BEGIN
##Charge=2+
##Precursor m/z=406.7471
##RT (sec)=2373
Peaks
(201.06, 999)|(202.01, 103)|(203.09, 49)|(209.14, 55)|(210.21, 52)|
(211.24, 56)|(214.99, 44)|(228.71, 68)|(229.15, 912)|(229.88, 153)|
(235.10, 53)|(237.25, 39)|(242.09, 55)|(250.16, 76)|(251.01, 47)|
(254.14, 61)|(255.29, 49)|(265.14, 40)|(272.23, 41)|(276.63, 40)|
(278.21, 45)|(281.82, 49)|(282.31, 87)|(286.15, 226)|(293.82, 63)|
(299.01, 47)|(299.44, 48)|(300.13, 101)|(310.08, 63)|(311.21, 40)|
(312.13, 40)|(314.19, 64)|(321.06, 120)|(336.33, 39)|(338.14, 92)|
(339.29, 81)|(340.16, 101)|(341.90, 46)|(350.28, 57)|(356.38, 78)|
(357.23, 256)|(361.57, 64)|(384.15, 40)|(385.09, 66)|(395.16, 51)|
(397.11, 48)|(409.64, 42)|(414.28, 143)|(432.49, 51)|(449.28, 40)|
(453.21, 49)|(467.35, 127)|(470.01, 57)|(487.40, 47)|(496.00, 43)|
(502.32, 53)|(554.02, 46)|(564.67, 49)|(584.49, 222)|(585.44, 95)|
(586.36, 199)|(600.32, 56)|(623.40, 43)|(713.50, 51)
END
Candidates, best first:
1. VEGLGKPL, almost certain
Molecular formula: C37H65N9O11
Calculated monoisotopic mass: 811.4804 Da
Precursor error: -0.9 ppm
Explained intensity: 45%
Bonds covered: 4 of 7
Precursor neutral mass: 811.480 Da
Cleavage: one end was not made by the enzyme
Fragment ions:
201.06 → a2
229.15 → y2 or b2
286.15 → b3
340.16 → y3-NH3
357.23 → y3
414.28 → y4
584.49 → y6 or b6
713.50 → y7

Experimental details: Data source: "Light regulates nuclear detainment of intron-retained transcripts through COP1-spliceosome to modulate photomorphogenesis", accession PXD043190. The sample was taken from Arabidopsis thaliana. Sample conditions: genotype: DCS5 overexpression (YFP tag); treatment: immunoprecipitation bait DCS5 (YFP tag). Cleavage enzyme: trypsin. MS/MS on Orbitrap Fusion, fragmentation by HCD. MS2 resolution: low (0.5 m/z tolerance).